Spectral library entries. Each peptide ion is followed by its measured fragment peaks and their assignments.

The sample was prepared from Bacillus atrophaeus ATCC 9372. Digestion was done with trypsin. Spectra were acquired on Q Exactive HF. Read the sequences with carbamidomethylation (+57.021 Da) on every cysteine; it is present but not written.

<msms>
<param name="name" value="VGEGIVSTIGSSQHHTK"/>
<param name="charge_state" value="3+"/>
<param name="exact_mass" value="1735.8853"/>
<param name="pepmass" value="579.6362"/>
<mass>129.102 143.118 157.097 185.165 187.071 244.093 248.160 270.144 270.179 286.138 300.154 329.181 343.162 357.175 385.218 428.248 456.243 497.756 522.277 548.278 570.250 582.791 591.797 629.375 632.326 632.822 641.331 726.380 735.313 737.368 810.407 819.413 824.407 863.408 881.420 994.505 1095.555 1096.542 1182.582 1281.633</mass>
<relInt>0.285 0.130 0.475 0.086 0.209 0.309 0.156 0.116 0.077 0.111 0.085 0.223 0.115 0.209 0.155 0.221 0.115 0.144 0.150 0.084 0.098 0.104 0.398 0.140 0.078 0.079 0.544 0.213 0.077 0.107 0.103 0.361 0.187 0.124 1.000 0.250 0.253 0.139 0.450 0.151</relInt>
<ion>"a2" "" "b2" "" "GE internal" "GEG internal" "y2" "" "GIV internal" "b3" "EGI internal" "" "b4" "GEGI internal" "y3" "a5" "b5" "y9++" "y4" "y10++" "" "y11-H2O++" "y11++" "" "y5-H2O" "y12-NH3++" "y12++" "y14++" "" "y6" "y16-H2O++" "y16++" "y7" "y8-H2O" "y8" "y9" "y10" "" "y11" ""</ion>
</msms>
Reliability: confident, 99%

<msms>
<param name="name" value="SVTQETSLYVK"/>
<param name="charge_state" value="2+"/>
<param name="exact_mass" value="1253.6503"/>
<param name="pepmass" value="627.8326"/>
<mass>87.055 101.071 114.091 119.082 129.102 130.086 136.075 147.112 159.112 187.107 195.076 201.124 212.102 230.113 246.180 258.107 270.143 288.153 302.169 342.128 359.153 409.244 413.202 465.231 475.251 495.741 517.263 522.328 525.771 526.274 609.356 618.821 705.308 710.407 805.371 821.443 839.448 950.477 967.508 1068.556</mass>
<relInt>0.034 0.035 0.044 0.164 0.074 0.073 0.043 0.175 1.000 0.433 0.089 0.031 0.046 0.286 0.107 0.038 0.050 0.071 0.031 0.038 0.062 0.165 0.036 0.037 0.085 0.087 0.028 0.063 0.038 0.073 0.103 0.042 0.026 0.268 0.029 0.085 0.519 0.135 0.131 0.342</relInt>
<ion>"" "immonium Q" "" "" "y1-H2O" "y1-NH3" "immonium Y" "y1" "a2" "b2" "" "VT internal" "TQ-H2O internal" "TQ internal" "y2" "QE internal" "b3-H2O" "b3" "TSL internal" "" "TQE internal" "y3" "" "TSLY internal" "y8-H2O++" "" "" "y4" "y9-H2O++" "" "y5" "p-H2O++" "" "y6" "" "y7-H2O" "y7" "y8-NH3" "y8" "y9"</ion>
</msms>
Reliability: confident, 99%

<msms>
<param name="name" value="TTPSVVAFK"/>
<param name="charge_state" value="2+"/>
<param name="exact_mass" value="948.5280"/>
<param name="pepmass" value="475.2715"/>
<mass>70.066 72.081 74.061 84.045 84.081 86.097 110.072 112.076 120.081 129.066 129.102 130.086 136.076 147.113 157.097 159.076 171.076 175.107 185.092 189.087 203.102 217.081 266.149 284.160 294.179 310.175 355.235 365.217 374.223 383.228 426.270 436.255 444.252 454.267 464.287 563.355 601.335 650.386 735.333 747.439</mass>
<relInt>0.732 0.115 0.171 0.052 0.166 0.304 0.063 0.108 0.185 0.053 0.273 0.831 0.094 0.234 0.425 0.049 0.066 0.822 0.177 0.059 0.507 0.073 0.132 0.146 0.109 0.106 0.061 0.251 1.000 0.101 0.061 0.120 0.202 0.153 0.200 0.163 0.051 0.375 0.070 0.569</relInt>
<ion>"immonium P" "immonium V" "a1" "" "immonium K-NH3" "" "" "" "immonium F" "" "y1-H2O" "y1-NH3" "" "y1" "" "" "" "a2" "b2-H2O" "" "b2" "" "PSV-H2O internal" "PSV internal" "y2" "" "" "y3" "y7++" "PSVV internal" "" "" "" "PSVVA internal" "y4" "y5" "PSVVAF internal" "y6" "" "y7"</ion>
</msms>
Reliability: confident, 99%

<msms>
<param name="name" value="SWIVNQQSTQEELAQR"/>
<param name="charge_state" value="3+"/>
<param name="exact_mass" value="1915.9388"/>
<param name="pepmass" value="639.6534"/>
<mass>132.080 136.075 175.118 187.086 187.144 215.139 226.153 243.109 244.166 246.123 274.118 303.178 371.166 372.260 374.214 387.202 415.698 424.209 431.193 479.728 486.268 487.296 542.318 556.763 616.340 617.334 712.374 745.383 830.394 840.471 856.419 873.440 909.428 958.447 974.492 1010.482 1025.504 1061.522 1083.632 1172.555</mass>
<relInt>0.094 0.197 0.177 0.203 0.478 0.126 0.105 0.140 0.270 0.460 1.000 0.139 0.102 0.090 0.333 0.365 0.128 0.102 0.172 0.228 0.095 0.321 0.728 0.092 0.339 0.179 0.236 0.602 0.096 0.303 0.144 0.323 0.199 0.249 0.232 0.173 0.179 0.326 0.162 0.109</relInt>
<ion>"" "" "y1" "" "" "" "" "NQ internal" "" "a2" "b2" "y2" "NQQ internal" "" "y3" "b3" "" "" "" "" "b4" "y4" "" "" "y5" "" "" "y6" "" "" "b7" "y7" "" "" "y8" "" "" "y9" "" "b10"</ion>
</msms>
Reliability: confident, 99%

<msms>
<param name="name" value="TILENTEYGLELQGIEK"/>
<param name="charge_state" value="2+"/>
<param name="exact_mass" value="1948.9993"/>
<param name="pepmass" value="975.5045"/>
<mass>147.113 187.144 215.139 216.098 243.133 258.144 276.155 327.128 328.222 345.141 357.175 440.212 446.260 457.265 541.294 557.294 569.253 574.321 654.348 655.331 687.404 784.378 816.447 859.938 929.533 986.551 1003.493 1149.613 1260.642 1278.657 1379.698 1475.740 1476.720 1493.745 1604.779 1605.773 1622.789 1718.838 1735.881 1736.860</mass>
<relInt>0.086 1.000 0.930 0.119 0.256 0.140 0.157 0.099 0.250 0.064 0.135 0.088 0.438 0.100 0.061 0.143 0.065 0.231 0.058 0.059 0.357 0.062 0.330 0.064 0.165 0.857 0.057 0.768 0.070 0.354 0.311 0.066 0.148 0.371 0.058 0.096 0.224 0.061 0.142 0.123</relInt>
<ion>"y1" "a2" "b2" "NT internal" "LE internal" "y2-H2O" "y2" "ENT-H2O internal" "b3" "ENT internal" "LEN internal" "" "y4" "b4" "" "y5-NH3" "" "y5" "b6-H2O" "b6-NH3" "y6" "b7-NH3" "y7" "" "y8" "y9" "" "y10" "y11-H2O" "y11" "y12" "y13-H2O" "y13-NH3" "y13" "y14-H2O" "y14-NH3" "y14" "y15-NH3" "y15" ""</ion>
</msms>
Reliability: confident, 99%